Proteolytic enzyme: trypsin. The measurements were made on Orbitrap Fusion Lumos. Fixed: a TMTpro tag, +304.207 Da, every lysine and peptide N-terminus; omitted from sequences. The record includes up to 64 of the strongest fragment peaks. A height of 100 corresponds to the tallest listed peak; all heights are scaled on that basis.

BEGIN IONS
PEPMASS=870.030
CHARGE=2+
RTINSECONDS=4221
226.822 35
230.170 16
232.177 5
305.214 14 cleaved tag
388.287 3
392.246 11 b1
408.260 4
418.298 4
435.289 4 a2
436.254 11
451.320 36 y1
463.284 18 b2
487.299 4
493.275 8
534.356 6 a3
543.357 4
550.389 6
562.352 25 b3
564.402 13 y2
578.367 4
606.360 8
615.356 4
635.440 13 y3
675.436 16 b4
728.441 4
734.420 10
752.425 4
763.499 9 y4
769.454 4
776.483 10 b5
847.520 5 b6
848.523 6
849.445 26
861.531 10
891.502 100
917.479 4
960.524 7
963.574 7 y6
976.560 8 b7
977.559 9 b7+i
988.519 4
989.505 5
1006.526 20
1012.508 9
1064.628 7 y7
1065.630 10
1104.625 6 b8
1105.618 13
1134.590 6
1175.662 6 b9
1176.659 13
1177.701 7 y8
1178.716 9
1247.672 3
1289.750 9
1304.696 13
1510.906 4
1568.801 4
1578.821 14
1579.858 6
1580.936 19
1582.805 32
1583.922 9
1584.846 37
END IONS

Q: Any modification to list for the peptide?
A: The answer is no.

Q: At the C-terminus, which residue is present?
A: Lysine (K)

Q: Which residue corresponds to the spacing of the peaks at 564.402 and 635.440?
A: For a gap of 71.038, the match is alanine (A), with residue mass 71.037.

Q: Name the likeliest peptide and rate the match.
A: SAVLTAEQALK
ID confidence: 0.99
Alternatives: none close

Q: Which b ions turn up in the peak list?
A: b1, b2, b3, b4, b5, b6, b7, b8 and b9.

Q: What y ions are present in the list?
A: y1, y2, y3, y4, y6, y7 and y8.

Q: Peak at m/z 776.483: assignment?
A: The peak at m/z 776.483 is assigned to b5, which represents the first 5 residues (SAVLT), charge 1+.